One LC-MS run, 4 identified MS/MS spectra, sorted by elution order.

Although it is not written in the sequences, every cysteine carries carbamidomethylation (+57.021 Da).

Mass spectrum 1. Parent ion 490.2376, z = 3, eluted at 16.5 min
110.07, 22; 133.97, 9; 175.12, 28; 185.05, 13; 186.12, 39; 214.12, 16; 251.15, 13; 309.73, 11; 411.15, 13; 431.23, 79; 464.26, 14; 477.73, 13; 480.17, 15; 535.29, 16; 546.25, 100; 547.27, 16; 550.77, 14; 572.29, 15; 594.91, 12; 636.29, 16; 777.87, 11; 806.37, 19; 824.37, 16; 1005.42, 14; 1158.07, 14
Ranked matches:
#1 NVIHASDSVDGAQR (confidence 0.90)
PTMs: none
Elemental formula: C59H97N21O23
Measured neutral mass: 1467.691 Da
Peak labels: 110.07 is Imm-H, 175.12 is y1, 186.12 is a2, 214.12 is b2, 251.15 is IH internal, 411.15 is HASD internal, 431.23 is y4, 464.26 is b4, 535.29 is b5, 546.25 is y5, 806.37 is b8-H2O, 824.37 is b8

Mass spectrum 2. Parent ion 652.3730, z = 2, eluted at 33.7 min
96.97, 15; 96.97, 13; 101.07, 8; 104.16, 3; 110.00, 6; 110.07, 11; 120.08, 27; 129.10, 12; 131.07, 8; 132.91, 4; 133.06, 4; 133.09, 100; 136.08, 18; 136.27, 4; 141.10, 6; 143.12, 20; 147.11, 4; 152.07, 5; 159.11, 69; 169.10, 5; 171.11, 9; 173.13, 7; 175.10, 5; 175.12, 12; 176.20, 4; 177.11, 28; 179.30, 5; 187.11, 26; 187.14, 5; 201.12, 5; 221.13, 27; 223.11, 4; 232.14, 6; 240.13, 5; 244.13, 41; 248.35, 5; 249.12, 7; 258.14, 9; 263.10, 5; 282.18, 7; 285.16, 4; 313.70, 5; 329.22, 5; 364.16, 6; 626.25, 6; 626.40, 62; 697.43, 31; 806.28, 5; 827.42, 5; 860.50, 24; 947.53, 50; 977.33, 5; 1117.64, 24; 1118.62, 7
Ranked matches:
#1 SVGLSYAPALLGR (confidence 0.99)
PTMs: none
Elemental formula: C59H98N16O17
Measured neutral mass: 1302.731 Da
Peak labels: 136.08 is Imm-Y, 143.12 is GL-CO internal, 159.11 is a2, 169.10 is b2-H2O, 171.11 is GL internal, 173.13 is LS-CO internal, 175.12 is y1, 187.11 is b2, 201.12 is LS internal, 232.14 is y2, 240.13 is APA internal, 244.13 is b3, 258.14 is GLS internal, 282.18 is PAL internal, 313.70 is y6++, 626.40 is y6, 697.43 is y7, 860.50 is y8, 947.53 is y9, 1117.64 is y11

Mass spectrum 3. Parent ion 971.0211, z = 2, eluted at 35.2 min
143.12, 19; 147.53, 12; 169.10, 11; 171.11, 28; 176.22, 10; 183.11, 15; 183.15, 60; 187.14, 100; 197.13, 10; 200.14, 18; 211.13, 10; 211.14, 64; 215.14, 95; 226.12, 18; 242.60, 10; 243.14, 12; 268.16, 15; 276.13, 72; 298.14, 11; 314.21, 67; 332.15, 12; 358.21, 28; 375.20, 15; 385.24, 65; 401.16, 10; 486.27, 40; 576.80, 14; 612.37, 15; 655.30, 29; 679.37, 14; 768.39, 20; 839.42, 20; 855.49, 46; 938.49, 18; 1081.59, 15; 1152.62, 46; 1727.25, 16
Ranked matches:
#1 TIVAINKDPEAPIFQVAD (confidence 0.90)
PTMs: none
Elemental formula: C88H141N21O28
Measured neutral mass: 1940.028 Da
Cleavage: one end was not made by the enzyme
Peak labels: 143.12 is VA-CO internal, 171.11 is VA internal, 183.15 is PI-CO internal, 187.14 is a2, 197.13 is b2-H2O, 211.14 is PI internal, 215.14 is b2, 243.14 is NK internal, 276.13 is FQ internal, 298.14 is PEA internal, 314.21 is b3, 358.21 is PIF internal, 375.20 is FQV internal, 385.24 is b4, 486.27 is PIFQ internal, 612.37 is b6, 855.49 is b8, 1081.59 is b10, 1152.62 is b11

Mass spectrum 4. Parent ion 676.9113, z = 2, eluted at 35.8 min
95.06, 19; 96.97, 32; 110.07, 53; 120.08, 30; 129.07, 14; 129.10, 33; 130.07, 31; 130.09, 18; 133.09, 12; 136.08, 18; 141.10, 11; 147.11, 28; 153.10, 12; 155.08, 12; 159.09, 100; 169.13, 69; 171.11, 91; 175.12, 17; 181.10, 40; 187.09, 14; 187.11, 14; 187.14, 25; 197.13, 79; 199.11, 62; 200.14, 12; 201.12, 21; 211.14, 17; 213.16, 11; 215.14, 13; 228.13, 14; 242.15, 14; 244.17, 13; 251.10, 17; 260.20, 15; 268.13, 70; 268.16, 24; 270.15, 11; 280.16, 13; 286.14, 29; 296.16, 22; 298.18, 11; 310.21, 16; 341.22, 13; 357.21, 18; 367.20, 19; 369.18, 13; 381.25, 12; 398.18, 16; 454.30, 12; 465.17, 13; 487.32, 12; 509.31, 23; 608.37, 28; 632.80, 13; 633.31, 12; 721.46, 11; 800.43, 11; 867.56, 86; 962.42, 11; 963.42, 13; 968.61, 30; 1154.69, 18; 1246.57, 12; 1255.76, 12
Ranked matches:
#1 PTSVTPGLLQVLK (confidence 0.99)
PTMs: none
Elemental formula: C62H109N15O18
Measured neutral mass: 1351.808 Da
Peak labels: 129.10 is y1-H2O, 130.09 is y1-NH3, 147.11 is y1, 171.11 is a2, 181.10 is b2-H2O, 199.11 is b2, 260.20 is y2, 268.13 is b3-H2O, 268.16 is PGL internal, 280.16 is VTP-H2O internal, 286.14 is b3, 298.18 is VTP internal, 341.22 is LQV internal, 367.20 is b4-H2O, 381.25 is PGLL internal, 454.30 is LLQV internal, 487.32 is y4, 509.31 is PGLLQ internal, 608.37 is PGLLQV internal, 867.56 is y8, 968.61 is y9, 1255.76 is y12

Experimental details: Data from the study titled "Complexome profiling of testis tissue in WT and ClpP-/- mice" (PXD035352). The sample was prepared from Mus musculus. Sample details: run type: fraction series; material: testis mitochondria; genotype: ClpP knockout; extract: digitonin-solubilised mitochondrial complexes, blue native gel slice. enzyme=trypsin. Instrument = Q Exactive; fragmentation = HCD.